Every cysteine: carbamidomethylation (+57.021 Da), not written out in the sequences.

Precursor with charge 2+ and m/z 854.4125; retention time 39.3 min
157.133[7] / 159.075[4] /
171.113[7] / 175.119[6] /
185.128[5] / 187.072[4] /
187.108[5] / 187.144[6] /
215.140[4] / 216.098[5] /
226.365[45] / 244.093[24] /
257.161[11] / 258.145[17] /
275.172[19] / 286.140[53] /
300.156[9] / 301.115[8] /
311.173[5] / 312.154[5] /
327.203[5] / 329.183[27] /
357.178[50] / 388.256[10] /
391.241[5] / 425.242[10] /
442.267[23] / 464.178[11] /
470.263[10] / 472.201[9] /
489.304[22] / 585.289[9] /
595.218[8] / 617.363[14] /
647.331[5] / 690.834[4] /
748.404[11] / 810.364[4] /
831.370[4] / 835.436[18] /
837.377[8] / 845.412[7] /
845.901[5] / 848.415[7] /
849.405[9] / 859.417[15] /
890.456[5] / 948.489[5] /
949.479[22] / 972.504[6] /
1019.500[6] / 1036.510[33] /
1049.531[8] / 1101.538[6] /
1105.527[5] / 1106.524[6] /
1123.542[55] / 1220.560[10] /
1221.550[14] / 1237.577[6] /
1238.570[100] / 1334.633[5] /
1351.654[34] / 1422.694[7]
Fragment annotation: 275.172: y2 +QK; 388.256: y3 +I; 489.304: y4 +T; 617.363: y5 +Q; 748.404: y6 +M; 835.436: y7 +S; 949.479: y8 +N; 1036.510: y9 +S; 1123.542: y10 +S; 1238.570: y11 +D; 1351.654: y12 +L; 1422.694: y13 +A; 171.113: b2 +LG; 286.140: b3 +D; 357.178: b4 +A; 470.263: b5 +L; 585.289: b6 +D; 257.161: y2-H2O; 1105.527: y10-H2O; 1106.524: y10-NH3; 1220.560: y11-H2O; 1221.550: y11-NH3; 1334.633: y12-NH3; 258.145: a3; 329.183: a4; 442.267: a5; 845.412: prec-H2O++; 845.901: prec-NH3++; 157.133: int AL-CO; 159.075: int DA-CO; 185.128: int AL; 187.072: int DA; 187.144: int TI-CO; 215.140: int TI; 244.093: int GDA; 300.156: int DAL
Proposed peptide: LGDALDSSNSMQTIQK
Posterior probability: 99%
Modifications: none
Formula: C69H118N20O28S
Precursor mass error: -2.4 ppm
Intensity explained: 75%
Neutral mass: 1706.810 Da
Specificity: one end was not made by the enzyme
Order not shown by the fragments: L1-G2, Q15-K16

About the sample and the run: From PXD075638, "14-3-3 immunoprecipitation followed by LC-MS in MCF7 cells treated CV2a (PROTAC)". organism=Homo sapiens. Sample conditions: strain: MCF7; material: cells; extract: pan-14-3-3 immunoprecipitation. Protease used: trypsin. These are HCD spectra acquired on Orbitrap Exploris 480.